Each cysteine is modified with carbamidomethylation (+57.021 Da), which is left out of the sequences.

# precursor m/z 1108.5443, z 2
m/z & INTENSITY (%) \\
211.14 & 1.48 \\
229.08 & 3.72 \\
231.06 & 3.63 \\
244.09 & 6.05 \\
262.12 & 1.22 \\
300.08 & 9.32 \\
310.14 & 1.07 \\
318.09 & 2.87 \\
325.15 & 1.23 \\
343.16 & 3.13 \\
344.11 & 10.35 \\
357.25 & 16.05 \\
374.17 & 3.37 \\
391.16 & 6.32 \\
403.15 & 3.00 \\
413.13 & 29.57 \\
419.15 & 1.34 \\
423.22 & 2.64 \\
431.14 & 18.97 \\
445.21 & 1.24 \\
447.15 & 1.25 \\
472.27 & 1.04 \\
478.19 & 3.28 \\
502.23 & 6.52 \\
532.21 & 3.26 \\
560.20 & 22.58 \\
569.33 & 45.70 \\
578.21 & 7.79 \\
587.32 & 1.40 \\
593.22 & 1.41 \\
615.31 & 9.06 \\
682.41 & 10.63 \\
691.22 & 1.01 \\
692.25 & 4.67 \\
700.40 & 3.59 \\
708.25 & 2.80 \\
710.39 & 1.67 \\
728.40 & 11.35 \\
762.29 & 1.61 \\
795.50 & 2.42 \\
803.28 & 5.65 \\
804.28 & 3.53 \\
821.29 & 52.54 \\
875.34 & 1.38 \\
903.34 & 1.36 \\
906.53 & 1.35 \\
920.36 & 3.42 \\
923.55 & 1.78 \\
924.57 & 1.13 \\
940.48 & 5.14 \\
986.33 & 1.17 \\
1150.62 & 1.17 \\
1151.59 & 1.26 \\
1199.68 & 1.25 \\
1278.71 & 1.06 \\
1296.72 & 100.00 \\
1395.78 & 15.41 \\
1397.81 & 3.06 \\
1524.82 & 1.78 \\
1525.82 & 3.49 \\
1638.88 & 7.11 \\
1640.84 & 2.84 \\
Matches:
* [Acetyl]-ADDSFNEVPFEQLLPDPIK, very strong, 99%
PTMs: acetylation on the N-terminus
Share of listed intensity explained: 92%
Backbone bonds with an ion: 14 of 18
Protein: Nucleosome assembly protein 1-like 4 (NEZAVI_LOCUS3633, A0A9P0EA57)
Taxon: Nezara viridula
Order not fixed by the main ion series: A1-D2, F10-E11, P17-K19
Peak identities: 1296.72 y11 | 821.29 b7 | 569.33 y5 | 413.13 b4-H2O | 560.20 b5-H2O | 431.14 b4 | 357.25 y3 | 1395.78 y12 | 728.40 int(PFEQLL) | 682.41 y6 | 344.11 b3 | 300.08 int(DDS-H2O) | 615.31 int(PFEQL) | 578.21 b5 | 1638.88 y14 | 502.23 int(PFEQ) | 391.16 int(FNE) | 244.09 int(NE) | 803.28 b7-H2O | 692.25 b6 | 229.08 b2 | 231.06 int(DD) | 804.28 b7-NH3 | 920.36 b8 | 374.17 int(PFE) | 478.19 int(SFNE) | 343.16 int(NEV) | 403.15 a4 | 318.09 int(DDS) | 423.22 int(LPDP) | 795.50 y7 | 923.55 y8 | 1524.82 y13 | 211.14 int(LP) | 903.34 b8-NH3 | 906.53 y8-NH3 | 1199.68 y10 | 325.15 int(NEV-H2O) | 262.12 int(FN) | 310.14 int(PDP) | 1278.71 y11-H2O | 472.27 y4

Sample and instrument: The analysed material came from Nezara viridula. Sample details: material: salivary glands; sex and stage: mature female; extract: soluble protein extract, trypsin digest. The proteins were cleaved with trypsin. Instrument of acquisition: Q Exactive Plus.